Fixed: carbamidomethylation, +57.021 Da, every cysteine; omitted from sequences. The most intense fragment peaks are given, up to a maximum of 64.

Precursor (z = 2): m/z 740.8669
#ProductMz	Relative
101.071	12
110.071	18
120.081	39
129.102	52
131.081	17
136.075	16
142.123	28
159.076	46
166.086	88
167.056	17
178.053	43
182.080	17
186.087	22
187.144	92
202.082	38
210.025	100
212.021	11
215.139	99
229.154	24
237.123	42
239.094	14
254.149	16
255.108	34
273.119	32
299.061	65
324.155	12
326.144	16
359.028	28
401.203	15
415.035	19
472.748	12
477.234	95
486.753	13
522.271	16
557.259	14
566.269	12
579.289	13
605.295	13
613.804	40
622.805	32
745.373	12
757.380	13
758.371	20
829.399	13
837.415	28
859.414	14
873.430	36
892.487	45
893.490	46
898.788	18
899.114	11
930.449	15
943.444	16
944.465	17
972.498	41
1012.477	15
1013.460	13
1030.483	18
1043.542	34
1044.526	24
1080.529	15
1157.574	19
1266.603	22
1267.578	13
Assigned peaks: 215.139 is b2, 187.144 is a2, 166.086 is y1, 237.123 is y2, 972.498 is b9, 613.804 is b12-18(2+), 120.081 is immonium F, 873.430 is b8, 255.108 is int(ANS-18), 1043.542 is b10, 273.119 is int(ANS), 622.805 is b12(2+), 1266.603 is y12, 1157.574 is b11, 254.149 is b3-18, 522.271 is b10(2+), 1080.529 is y10, 401.203 is b4, 486.753 is b9(2+), 605.295 is y11(2+), 579.289 is b11(2+), 324.155 is y3, 745.373 is b7, 101.071 is immonium Q
Best match: ITGESKEQVANSAF
Confidence in the match: 55%
Other candidates: ITGETKDQVANSAF, 45%

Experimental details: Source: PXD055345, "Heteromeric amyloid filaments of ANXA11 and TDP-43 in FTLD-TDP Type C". Source organism: Homo sapiens. The sample: material: prefrontal cortex, sarkosyl-insoluble filament extract; clinical group: FTLD-TDP type C; extract: sarkosyl-insoluble, chymotrypsin digest; fraction: 2. The digesting enzyme was chymotrypsin. Run on Q Exactive Plus, fragmented with HCD.